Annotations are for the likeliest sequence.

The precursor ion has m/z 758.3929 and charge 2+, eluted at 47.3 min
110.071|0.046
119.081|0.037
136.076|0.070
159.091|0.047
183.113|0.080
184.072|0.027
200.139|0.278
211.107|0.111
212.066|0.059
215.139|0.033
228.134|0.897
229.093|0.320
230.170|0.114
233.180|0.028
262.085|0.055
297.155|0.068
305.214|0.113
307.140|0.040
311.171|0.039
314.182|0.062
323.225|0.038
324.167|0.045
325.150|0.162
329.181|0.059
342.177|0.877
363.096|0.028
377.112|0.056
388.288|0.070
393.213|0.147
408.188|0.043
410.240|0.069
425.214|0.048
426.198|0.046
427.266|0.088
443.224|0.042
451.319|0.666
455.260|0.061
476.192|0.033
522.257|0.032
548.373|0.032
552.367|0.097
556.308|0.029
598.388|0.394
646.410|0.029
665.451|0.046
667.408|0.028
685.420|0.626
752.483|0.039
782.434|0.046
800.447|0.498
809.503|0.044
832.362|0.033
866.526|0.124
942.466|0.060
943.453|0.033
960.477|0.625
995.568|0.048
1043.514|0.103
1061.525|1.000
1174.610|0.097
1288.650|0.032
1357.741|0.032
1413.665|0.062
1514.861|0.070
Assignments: y(1) +K[+304.2071] at 451.319, y(2) +F at 598.388, y(3) +S at 685.420, y(4) +D at 800.447, y(5) +C[+57.0215] at 960.477, y(6) +T at 1061.525, y(7) +I at 1174.610, y(8) +N at 1288.650, b(2) +IN at 228.134, b(3) +N at 342.177, b(4) +I at 455.260, b(5) +T at 556.308, y(3)-H2O at 667.408, y(4)-H2O at 782.434, y(5)-H2O at 942.466, y(5)-NH3 at 943.453, y(6)-H2O at 1043.514, y(6)-H2O 2+ at 522.257, b(2)-NH3 at 211.107, b(3)-H2O at 324.167, b(3)-NH3 at 325.150, a(2) at 200.139, a(3) at 314.182, a(4) at 427.266, int. IT at 215.139, int. NN at 229.093, int. TC[+57.0215] at 262.085, int. NIT-H2O at 311.171, int. NIT at 329.181, int. C[+57.0215]DS at 363.096, int. TC[+57.0215]D at 377.112, int. NNIT at 443.224, intact tag at 305.214
Match: INNITC[+57.0215]DSFK[+304.2071] 99%
Precursor mass error: -0.7 ppm; Explained intensity: 81%

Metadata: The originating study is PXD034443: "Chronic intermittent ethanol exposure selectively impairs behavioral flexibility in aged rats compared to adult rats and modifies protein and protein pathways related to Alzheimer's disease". Sampled organism(s): Rattus norvegicus. Proteolytic enzyme: trypsin. Data acquired on Q Exactive HF.